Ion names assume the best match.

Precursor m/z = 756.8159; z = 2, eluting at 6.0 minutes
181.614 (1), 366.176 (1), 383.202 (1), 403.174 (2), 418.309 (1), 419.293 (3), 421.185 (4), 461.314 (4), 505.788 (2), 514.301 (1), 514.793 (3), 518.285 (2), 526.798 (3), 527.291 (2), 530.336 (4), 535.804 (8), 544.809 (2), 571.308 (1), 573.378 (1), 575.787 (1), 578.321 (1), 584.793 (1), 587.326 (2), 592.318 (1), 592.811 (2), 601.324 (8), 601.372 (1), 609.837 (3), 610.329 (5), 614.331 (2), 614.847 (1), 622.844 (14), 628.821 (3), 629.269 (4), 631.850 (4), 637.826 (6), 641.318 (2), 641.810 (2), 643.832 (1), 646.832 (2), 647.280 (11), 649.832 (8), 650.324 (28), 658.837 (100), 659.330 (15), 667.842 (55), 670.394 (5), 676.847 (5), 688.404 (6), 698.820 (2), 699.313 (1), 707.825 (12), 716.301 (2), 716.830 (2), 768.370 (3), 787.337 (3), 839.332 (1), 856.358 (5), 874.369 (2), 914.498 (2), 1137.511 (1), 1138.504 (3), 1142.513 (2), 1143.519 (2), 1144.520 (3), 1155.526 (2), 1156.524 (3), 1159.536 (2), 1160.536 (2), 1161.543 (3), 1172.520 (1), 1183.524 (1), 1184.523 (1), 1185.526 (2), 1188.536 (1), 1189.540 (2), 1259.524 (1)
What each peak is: y3 = 421.185, y5 = 647.280, b1 = 461.314, y3-H2O = 403.174, y5-H2O = 629.269, y6-H3PO4 = 716.301, y7-H3PO4 = 787.337, b2-H3PO4 = 530.336, b3-H3PO4 = 601.372, b4-H3PO4 = 768.370, b7-H3PO4++ = 575.787, b8-H3PO4++ = 641.318, precursor-H3PO4++ = 707.825
Rank 1: (+304.21)-RS(+79.97)AS(+79.97)PERMD
Reliability: 90%
Mods: a TMTpro tag on the N-terminus, phosphorylation on S2 and phosphorylation on S4
Chemical formula: C48[13C]7H96N16[15N]2O25P2S
Matched intensity: 13%
Backbone bonds with an ion: 3 of 8
Source protein: Serine/arginine-rich splicing factor 7 (SRSF7, Q16629)
Precursor neutral mass: 1511.617 Da

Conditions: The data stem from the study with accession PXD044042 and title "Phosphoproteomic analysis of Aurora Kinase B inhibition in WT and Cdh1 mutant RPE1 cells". The biological source of the sample is Homo sapiens. Sample conditions: strain: RPE1; material: cells; tmt mix: wild type and Cdh1 mutant, barasertib and untreated. Protein cleavage by trypsin. Instrument: Orbitrap Eclipse (fragmentation by HCD).